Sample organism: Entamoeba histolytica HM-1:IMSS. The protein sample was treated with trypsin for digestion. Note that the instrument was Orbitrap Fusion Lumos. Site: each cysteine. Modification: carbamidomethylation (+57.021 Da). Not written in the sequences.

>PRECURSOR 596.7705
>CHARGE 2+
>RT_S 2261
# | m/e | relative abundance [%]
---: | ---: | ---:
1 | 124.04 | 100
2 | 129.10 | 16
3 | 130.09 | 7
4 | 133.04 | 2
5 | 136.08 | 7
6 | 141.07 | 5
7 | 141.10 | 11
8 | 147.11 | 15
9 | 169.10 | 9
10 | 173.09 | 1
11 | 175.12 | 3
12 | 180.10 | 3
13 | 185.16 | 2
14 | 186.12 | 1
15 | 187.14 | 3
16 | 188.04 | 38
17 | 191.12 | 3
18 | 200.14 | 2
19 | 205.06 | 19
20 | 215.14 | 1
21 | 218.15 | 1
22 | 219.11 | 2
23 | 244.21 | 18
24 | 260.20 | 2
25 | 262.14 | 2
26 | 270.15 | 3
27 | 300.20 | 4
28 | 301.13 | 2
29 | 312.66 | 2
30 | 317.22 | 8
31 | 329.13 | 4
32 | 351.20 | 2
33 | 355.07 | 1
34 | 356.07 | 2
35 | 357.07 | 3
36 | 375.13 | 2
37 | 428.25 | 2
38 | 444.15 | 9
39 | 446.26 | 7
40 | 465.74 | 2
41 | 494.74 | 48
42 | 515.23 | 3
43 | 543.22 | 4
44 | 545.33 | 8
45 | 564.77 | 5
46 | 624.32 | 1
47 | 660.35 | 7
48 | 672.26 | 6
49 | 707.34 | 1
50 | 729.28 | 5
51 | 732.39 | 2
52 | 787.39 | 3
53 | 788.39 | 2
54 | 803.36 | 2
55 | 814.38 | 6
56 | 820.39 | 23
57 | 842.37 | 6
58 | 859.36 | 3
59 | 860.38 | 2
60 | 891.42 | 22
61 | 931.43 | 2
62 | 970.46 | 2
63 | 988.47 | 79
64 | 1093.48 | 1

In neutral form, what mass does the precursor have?
The calculation (m/z − 1.00728) × 2 returns 1191.526 Da.

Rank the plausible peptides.
GM(ox)PACDVEGLK (99%)

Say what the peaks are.
y1-H2O 129.10, y1-NH3 130.09, Imm-C(cam) 133.04, b2-CH4SO 141.07, internal-PA-CO 141.10, y1 147.11, internal-PA 169.10, b2 205.06, y2 260.20, y3 317.22, internal-PAC 329.13, internal-CDV 375.13, y4-H2O 428.25, internal-PACD 444.15, y4 446.26, y9 2+ 494.74, internal-PACDV 543.22, y5 545.33, precursor-CH4SO 2+ 564.77, y6 660.35, internal-PACDVE 672.26, y7-NH3 803.36, y7 820.39, y8 891.42, y9-H2O 970.46, y9 988.47

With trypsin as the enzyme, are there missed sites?
The peptide contains none.